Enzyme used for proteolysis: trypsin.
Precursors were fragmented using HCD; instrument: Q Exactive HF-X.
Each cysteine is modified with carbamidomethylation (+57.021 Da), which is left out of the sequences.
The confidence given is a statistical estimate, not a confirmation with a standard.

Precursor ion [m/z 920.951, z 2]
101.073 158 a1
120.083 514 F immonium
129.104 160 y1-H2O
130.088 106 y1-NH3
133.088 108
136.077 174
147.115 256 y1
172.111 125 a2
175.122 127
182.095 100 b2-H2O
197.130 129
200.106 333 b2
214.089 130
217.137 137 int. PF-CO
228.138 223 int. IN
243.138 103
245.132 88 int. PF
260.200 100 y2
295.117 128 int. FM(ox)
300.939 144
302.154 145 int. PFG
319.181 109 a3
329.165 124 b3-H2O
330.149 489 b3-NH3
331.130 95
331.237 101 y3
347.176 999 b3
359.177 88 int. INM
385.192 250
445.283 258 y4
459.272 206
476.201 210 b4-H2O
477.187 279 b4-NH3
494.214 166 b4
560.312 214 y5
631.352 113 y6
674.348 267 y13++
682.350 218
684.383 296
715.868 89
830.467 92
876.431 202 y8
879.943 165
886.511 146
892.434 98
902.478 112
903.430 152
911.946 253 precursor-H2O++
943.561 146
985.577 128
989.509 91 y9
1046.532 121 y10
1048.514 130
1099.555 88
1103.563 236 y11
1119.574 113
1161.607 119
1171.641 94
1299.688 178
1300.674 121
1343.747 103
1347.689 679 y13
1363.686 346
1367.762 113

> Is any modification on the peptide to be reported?
Yes: oxidation on M4 and deamidation on N13.

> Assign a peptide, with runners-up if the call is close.
1) QAFM(ox)PFGGINMAN(deam)NALK [95%]

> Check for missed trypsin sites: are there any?
No.

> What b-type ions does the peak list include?
b2, b3 and b4.